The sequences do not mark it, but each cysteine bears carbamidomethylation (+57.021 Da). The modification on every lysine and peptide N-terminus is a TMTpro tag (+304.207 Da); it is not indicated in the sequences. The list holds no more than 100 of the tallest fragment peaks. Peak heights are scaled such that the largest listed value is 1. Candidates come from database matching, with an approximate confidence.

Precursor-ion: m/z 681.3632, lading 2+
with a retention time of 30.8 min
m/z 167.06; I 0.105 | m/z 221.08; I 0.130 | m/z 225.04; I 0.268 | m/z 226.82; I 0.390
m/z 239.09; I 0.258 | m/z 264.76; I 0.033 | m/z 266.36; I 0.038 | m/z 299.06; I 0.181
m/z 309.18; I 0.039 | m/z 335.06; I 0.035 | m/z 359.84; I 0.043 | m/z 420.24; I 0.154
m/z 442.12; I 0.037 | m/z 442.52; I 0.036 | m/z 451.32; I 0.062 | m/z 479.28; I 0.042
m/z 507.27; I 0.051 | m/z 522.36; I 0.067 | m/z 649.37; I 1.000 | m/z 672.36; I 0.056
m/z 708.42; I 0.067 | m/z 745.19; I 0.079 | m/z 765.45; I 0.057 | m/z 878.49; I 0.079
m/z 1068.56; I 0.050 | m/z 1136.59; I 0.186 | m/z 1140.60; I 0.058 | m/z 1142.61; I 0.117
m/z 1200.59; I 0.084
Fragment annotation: 451.32 -> y1 +K | 522.36 -> y2 +A | 708.42 -> y4 +GE | 420.24 -> b1 +D | 507.27 -> b2 +S | 878.49 -> y6-CH4SO | 479.28 -> a2 | 649.37 -> precursor-CH4SO++ | 672.36 -> precursor-H2O++
Proposed peptide: DSM(+15.99)GEAK (prob. 90%)
PTMs: oxidation on M3
Elemental formula: C44[13C]14H98N10[15N]4O20S
Calculated mass: 1360.7154 Da
Precursor neutral mass: 1360.712 Da

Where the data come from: Digestion of the proteins employed trypsin. The experiment used Orbitrap Fusion Lumos as its mass spectrometer.